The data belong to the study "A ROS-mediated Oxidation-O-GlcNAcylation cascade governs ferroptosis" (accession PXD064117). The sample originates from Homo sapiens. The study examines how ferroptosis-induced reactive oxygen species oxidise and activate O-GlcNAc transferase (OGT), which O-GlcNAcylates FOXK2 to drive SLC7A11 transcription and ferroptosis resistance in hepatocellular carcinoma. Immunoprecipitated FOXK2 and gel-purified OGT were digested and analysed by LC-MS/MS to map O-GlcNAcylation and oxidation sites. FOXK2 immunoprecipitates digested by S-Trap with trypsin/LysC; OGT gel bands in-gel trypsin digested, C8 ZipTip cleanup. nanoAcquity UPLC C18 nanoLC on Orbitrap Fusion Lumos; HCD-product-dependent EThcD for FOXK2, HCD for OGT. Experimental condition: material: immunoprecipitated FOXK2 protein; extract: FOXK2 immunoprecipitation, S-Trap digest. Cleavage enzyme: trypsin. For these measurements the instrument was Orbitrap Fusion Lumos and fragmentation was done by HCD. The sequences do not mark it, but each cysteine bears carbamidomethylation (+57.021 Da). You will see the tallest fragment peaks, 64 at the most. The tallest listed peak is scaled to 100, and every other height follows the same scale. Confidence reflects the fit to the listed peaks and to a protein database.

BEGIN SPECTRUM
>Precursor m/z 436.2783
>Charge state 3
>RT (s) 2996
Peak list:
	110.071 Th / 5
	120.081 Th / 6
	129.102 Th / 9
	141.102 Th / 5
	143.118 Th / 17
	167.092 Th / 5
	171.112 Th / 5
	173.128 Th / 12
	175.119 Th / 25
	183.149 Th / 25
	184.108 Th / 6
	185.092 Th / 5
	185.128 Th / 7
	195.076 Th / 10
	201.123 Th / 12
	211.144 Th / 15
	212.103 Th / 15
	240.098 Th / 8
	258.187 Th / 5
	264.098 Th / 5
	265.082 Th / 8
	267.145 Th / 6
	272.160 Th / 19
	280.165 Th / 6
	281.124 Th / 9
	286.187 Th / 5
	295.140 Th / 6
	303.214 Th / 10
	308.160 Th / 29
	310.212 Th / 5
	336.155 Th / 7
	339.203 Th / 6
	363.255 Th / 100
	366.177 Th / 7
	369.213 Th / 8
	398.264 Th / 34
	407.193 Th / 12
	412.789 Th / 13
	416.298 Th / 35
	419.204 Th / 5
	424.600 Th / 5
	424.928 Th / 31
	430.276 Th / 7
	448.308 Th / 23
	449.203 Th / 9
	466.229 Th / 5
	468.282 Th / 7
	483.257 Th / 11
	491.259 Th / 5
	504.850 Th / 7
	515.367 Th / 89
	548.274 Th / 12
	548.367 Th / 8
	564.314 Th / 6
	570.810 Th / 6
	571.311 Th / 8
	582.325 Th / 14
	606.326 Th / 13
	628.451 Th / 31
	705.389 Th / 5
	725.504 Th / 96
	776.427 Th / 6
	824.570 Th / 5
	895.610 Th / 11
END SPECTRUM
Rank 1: NPSIAVPIVLKR
Confidence in the match: high, 99%
Modifications: none | Theoretical neutral mass: 1305.8133 Da | Precursor error: -0.1 ppm | Intensity explained: 76% | Cleavages seen: 11 of 11 | Protein match: Paired amphipathic helix protein Sin3a (SIN3A, Q96ST3) | Species: Homo sapiens | Observed mass: 1305.813 Da
Annotation:
y1 175.12
y2 303.21
y3 416.30
y4 515.37
y4(2+) 258.19
y5 628.45
y6 725.50
y6(2+) 363.26
y7 824.57
y7(2+) 412.79
y8 895.61
y8(2+) 448.31
y9(2+) 504.85
y10(2+) 548.37
y11(3+) 398.26
b2 212.10
b5 483.26
b6 582.33
y2-NH3 286.19
b2-NH3 195.08
b3-H2O 281.12
b5-NH3 466.23
b6-H2O 564.31
a2 184.11
p-H2O(3+) 430.28
internal AV-CO 143.12
internal AV 171.11
internal SI-CO 173.13
internal PI-CO 183.15
internal PS 185.09
internal IA 185.13
internal SI 201.12
internal PI 211.14
internal SIA 272.16
internal VPI 310.21
internal PSIA 369.21
internal PSIAV 468.28